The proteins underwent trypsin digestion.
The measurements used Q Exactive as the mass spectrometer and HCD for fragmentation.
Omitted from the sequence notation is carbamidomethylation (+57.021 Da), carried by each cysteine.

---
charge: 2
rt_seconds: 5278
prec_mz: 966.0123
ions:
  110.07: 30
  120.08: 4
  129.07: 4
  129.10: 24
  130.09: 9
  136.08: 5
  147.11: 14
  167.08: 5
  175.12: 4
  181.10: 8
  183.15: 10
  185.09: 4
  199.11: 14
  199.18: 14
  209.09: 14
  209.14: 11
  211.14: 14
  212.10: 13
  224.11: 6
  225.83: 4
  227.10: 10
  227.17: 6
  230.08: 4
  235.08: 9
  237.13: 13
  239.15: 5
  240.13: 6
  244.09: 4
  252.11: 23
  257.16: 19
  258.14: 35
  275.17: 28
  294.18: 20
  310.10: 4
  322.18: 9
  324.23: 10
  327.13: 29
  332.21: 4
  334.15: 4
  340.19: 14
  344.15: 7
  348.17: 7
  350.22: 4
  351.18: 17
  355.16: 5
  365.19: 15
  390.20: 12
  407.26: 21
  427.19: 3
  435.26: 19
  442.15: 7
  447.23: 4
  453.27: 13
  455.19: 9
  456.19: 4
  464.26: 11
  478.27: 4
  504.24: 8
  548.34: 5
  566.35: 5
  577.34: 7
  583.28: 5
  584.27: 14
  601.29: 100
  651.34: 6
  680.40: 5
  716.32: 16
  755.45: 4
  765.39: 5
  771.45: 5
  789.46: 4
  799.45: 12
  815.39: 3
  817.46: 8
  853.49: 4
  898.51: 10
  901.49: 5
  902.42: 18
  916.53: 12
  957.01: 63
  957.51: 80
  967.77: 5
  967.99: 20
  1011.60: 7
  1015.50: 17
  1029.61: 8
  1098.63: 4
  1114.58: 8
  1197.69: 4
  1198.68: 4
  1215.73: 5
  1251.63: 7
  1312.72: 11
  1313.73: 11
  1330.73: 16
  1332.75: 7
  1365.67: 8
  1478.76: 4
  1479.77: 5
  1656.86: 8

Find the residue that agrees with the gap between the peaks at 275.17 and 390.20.
A residue mass of 115.03, that of aspartate (D), matches the observed gap of 115.03.

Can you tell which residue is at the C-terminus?
K = lysine.

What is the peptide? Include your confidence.
EPIIINHVISVDPNDQK, 0.99

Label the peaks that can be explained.
immonium H = 110.07 | y1-H2O = 129.10 | y1-NH3 = 130.09 | y1 = 147.11 | internal PI-CO = 183.15 | a2 = 199.11 | internal II-CO = 199.18 | b2-H2O = 209.09 | internal HV-CO = 209.14 | internal PI = 211.14 | internal PN = 212.10 | internal NH-CO = 224.11 | b2 = 227.10 | internal II = 227.17 | internal ND = 230.08 | internal HV = 237.13 | internal DQ = 244.09 | internal NH = 252.11 | y2-H2O = 257.16 | y2-NH3 = 258.14 | y2 = 275.17 | b3-H2O = 322.18 | internal PII = 324.23 | internal DPN = 327.13 | b3 = 340.19 | internal HVI = 350.22 | internal NHV = 351.18 | internal INH = 365.19 | y3 = 390.20 | b4-H2O = 435.26 | internal DPND = 442.15 | b4 = 453.27 | internal PNDQ = 455.19 | internal INHV = 464.26 | internal IINH = 478.27 | y4 = 504.24 | b5-H2O = 548.34 | b5 = 566.35 | y5-H2O = 583.28 | y5-NH3 = 584.27 | y5 = 601.29 | b6 = 680.40 | y6 = 716.32 | a7 = 789.46 | b7-H2O = 799.45 | y7 = 815.39 | b7 = 817.46 | b8-H2O = 898.51 | y16(2+) = 901.49 | y8 = 902.42 | b8 = 916.53 | prec-H2O(2+) = 957.01 | prec-NH3(2+) = 957.51 | b9-H2O = 1011.60 | y9 = 1015.50 | b9 = 1029.61 | b10-H2O = 1098.63 | y10 = 1114.58 | b11-H2O = 1197.69 | b11-NH3 = 1198.68 | y11 = 1251.63 | b12-H2O = 1312.72 | b12-NH3 = 1313.73 | b12 = 1330.73 | y12 = 1365.67 | y13 = 1478.76 | y13 isotope = 1479.77 | b15 = 1656.86

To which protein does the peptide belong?
SWI/SNF-related matrix-associated actin-dependent regulator of chromatin subfamily D member 1 (SMARCD1, Q96GM5), residues 369 to 385.

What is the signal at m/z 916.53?
m/z 916.53 is identified as b8, representing the first 8 residues (EPIIINHV), charge 1+.

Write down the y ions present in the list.
y1, y2, y3, y4, y5, y6, y7, y8, y9, y10, y11, y12, y13 and y16.